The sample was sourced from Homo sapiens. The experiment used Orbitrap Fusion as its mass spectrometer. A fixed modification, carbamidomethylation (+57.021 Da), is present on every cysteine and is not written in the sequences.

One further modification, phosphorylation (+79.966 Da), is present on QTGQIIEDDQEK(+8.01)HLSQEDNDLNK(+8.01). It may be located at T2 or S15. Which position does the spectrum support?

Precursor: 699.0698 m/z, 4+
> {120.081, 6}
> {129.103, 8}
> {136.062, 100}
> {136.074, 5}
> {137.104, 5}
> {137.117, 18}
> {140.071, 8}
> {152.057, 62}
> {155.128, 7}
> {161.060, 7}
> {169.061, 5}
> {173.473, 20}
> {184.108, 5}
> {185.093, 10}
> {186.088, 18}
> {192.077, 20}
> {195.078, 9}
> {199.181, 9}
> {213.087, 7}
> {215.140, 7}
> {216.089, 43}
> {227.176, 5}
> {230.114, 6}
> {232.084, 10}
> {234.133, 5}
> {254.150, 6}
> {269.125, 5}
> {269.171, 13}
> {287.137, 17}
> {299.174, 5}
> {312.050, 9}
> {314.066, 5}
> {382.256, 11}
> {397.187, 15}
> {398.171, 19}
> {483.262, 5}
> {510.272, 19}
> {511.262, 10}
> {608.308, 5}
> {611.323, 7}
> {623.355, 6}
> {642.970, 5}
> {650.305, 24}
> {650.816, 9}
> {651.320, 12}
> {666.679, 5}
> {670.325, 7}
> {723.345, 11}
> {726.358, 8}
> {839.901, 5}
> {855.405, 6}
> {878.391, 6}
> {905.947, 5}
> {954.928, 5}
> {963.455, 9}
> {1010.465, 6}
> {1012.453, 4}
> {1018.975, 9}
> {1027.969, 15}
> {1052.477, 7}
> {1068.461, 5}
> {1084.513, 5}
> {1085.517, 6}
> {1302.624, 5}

The position is S15, as in QTGQIIEDDQEK(+8.01)HLS(+79.97)QEDNDLNK(+8.01). S15, not T2, is consistent with b2 at 230.114, b3 at 287.137 and y15++ at 954.928.

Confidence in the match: 99%
Ion assignments: 155.128 = y1 +K(+8.01), 269.171 = y2 +N, 382.256 = y3 +L, 611.323 = y5 +ND, 726.358 = y6 +D, 855.405 = y7 +E, 954.928 = y15++, 1012.453 = y16++ +D, 230.114 = b2 +QT, 287.137 = b3 +G, 137.117 = y1-H2O, 1052.477 = y9-H3PO4, 1302.624 = y11-H3PO4, 905.947 = y15-H3PO4++, 963.455 = y16-H3PO4++, 1027.969 = y17-H3PO4++, 1068.461 = y17-NH3++, 1084.513 = y18-H3PO4++, 213.087 = b2-NH3, 269.125 = b3-H2O, 397.187 = b4-H2O, 398.171 = b4-NH3, 510.272 = b5-H2O, 511.262 = b5-NH3, 623.355 = b6-H2O, 299.174 = GQI internal